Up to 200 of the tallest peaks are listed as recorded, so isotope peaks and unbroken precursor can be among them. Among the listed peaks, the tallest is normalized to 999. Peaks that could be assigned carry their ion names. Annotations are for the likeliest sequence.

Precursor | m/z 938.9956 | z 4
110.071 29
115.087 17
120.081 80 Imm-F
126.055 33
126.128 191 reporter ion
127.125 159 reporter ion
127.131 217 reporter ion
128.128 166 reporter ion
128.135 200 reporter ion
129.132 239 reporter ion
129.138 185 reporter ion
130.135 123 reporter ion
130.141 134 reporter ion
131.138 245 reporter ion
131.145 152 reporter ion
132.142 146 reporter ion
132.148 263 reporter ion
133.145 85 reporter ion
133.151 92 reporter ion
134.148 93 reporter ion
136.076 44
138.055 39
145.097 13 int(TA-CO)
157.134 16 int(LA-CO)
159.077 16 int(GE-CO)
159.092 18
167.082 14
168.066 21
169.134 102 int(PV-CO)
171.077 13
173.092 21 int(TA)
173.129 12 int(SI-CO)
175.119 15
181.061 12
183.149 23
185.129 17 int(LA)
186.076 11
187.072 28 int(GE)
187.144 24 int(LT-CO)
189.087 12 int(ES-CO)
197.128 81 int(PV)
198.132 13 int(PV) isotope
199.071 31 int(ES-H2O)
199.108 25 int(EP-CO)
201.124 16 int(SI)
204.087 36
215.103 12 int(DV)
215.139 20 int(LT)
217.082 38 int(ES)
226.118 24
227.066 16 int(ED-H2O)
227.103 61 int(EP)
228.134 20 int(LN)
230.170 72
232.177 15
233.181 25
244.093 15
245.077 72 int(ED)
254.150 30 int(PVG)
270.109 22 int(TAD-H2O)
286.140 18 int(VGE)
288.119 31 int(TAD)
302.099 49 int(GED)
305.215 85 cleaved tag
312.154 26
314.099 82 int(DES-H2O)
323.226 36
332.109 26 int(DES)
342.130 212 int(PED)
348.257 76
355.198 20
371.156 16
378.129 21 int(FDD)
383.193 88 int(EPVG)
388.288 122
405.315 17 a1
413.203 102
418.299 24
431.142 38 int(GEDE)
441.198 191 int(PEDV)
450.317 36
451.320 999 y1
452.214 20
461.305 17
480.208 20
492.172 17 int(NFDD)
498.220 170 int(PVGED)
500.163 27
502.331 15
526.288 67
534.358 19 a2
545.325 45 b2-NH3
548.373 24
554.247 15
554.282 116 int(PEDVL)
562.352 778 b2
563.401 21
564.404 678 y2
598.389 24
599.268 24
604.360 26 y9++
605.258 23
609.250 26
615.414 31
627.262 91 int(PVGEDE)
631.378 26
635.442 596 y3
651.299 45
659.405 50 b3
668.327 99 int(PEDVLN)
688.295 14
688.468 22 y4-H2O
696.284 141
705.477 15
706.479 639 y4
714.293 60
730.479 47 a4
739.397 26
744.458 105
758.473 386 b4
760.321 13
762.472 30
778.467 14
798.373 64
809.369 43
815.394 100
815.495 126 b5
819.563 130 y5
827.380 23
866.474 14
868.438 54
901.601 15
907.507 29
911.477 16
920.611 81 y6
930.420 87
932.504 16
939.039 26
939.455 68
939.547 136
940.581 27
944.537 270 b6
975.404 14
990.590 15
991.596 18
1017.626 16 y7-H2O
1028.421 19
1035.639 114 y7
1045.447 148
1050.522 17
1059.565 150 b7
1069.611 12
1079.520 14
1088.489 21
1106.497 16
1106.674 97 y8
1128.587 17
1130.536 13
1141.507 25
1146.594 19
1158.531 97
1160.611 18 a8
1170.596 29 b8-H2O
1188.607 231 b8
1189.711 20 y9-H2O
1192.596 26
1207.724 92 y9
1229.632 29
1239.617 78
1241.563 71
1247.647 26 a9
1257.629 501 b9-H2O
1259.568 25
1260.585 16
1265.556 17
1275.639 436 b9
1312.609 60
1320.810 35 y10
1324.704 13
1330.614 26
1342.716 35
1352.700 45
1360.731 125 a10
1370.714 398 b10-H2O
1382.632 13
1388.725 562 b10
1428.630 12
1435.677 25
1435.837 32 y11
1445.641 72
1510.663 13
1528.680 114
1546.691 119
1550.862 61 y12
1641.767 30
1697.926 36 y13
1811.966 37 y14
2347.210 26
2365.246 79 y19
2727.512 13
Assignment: K[TMTpro]EPVGEDESIPEDVLNFDDLTADTLAALK[TMTpro] - 99%
Mods: a TMTpro tag on K1 and a TMTpro tag on K29; Chemical formula: C153[13C]14H268N34[15N]4O58; Mass error: -0.2 ppm; Explained intensity: 77%; Bond coverage: 23 of 28; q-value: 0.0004; Protein: Serine--tRNA ligase, cytoplasmic (Sars1, Q6P799); Residues: 71-99; Taxon: Rattus norvegicus; Measured neutral mass: 3751.953 Da; Residues whose order the peaks leave open: K1-E2, P11-L15

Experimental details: The sample material stems from Rattus norvegicus. Recorded for this sample: material: hippocampus; time: young adult (8 weeks old at start); tmt mix: ethanol gavage and water gavage rats; fraction: 16. Enzymatic digestion was performed using trypsin. Note that the instrument was Q Exactive HF.